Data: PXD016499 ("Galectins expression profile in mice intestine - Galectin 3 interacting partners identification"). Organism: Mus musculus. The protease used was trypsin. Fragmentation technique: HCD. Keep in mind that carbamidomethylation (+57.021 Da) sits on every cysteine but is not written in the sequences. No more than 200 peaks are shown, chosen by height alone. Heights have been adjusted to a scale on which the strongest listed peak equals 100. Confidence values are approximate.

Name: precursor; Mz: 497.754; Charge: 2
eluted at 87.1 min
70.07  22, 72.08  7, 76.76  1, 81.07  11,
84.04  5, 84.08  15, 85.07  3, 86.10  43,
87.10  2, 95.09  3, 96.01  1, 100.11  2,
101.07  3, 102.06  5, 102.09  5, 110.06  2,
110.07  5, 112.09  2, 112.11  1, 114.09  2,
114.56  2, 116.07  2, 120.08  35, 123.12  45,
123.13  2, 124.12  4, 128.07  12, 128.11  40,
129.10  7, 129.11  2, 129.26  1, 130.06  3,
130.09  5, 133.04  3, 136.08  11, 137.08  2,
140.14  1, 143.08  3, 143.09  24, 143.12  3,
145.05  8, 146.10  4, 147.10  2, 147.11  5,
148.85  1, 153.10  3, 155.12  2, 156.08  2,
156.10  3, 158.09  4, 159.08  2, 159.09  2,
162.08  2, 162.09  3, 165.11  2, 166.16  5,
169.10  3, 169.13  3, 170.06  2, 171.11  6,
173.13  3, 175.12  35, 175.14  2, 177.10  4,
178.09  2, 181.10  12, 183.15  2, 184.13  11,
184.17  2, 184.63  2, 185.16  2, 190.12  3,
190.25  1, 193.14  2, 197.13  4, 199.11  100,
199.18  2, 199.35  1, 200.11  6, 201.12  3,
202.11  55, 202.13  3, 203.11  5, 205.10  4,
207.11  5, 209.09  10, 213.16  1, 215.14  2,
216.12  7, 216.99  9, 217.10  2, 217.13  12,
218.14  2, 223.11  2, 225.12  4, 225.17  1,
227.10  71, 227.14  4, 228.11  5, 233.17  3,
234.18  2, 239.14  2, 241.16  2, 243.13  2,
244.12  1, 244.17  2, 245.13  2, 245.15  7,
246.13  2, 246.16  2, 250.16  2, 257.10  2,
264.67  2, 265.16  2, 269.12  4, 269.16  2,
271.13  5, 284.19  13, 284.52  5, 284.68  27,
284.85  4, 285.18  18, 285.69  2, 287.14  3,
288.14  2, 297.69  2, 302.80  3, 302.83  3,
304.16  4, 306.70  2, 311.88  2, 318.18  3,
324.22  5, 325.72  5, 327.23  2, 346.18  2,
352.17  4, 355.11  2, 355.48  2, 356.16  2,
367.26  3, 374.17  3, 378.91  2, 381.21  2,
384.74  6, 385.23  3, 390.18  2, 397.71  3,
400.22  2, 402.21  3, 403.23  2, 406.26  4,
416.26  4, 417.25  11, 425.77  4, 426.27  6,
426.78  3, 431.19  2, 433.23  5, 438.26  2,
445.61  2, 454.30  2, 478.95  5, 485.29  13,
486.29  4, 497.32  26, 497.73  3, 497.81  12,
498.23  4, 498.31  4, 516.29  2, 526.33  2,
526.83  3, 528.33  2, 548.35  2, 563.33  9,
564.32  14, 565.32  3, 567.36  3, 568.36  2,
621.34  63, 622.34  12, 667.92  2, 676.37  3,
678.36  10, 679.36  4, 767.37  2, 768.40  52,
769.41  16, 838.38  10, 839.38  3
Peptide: (+26)-EAFGFIER
Estimated confidence: 80%
Competing matches: none close
Precursor neutral mass: 993.493 Da
Matched peaks: 84.04 -> E-H2O immonium | 86.10 -> L/I immonium | 87.10 -> L/I immonium iso1 | 102.06 -> E immonium | 112.09 -> R-NH3 immonium | 120.08 -> F immonium | 128.07 -> a1 | 158.09 -> y1-NH3 | 175.12 -> y1 | 177.10 -> internal-FG-CO | 199.11 -> a2 | 200.11 -> a2 iso1 | 205.10 -> internal-FG | 209.09 -> b2-H2O | 215.14 -> internal-IE-CO | 225.12 -> internal-IE-H2O | 227.10 -> b2 | 228.11 -> b2 iso1 | 243.13 -> internal-IE | 287.14 -> y2-NH3 | 304.16 -> y2 | 318.18 -> internal-GFI | 352.17 -> internal-FGF | 356.16 -> b3-H2O | 374.17 -> b3 | 400.22 -> y3-NH3 | 417.25 -> y3 | 431.19 -> b4 | 564.32 -> y4 | 565.32 -> y4 iso1 | 621.34 -> y5 | 622.34 -> y5 iso1 | 768.40 -> y6 | 769.41 -> y6 iso1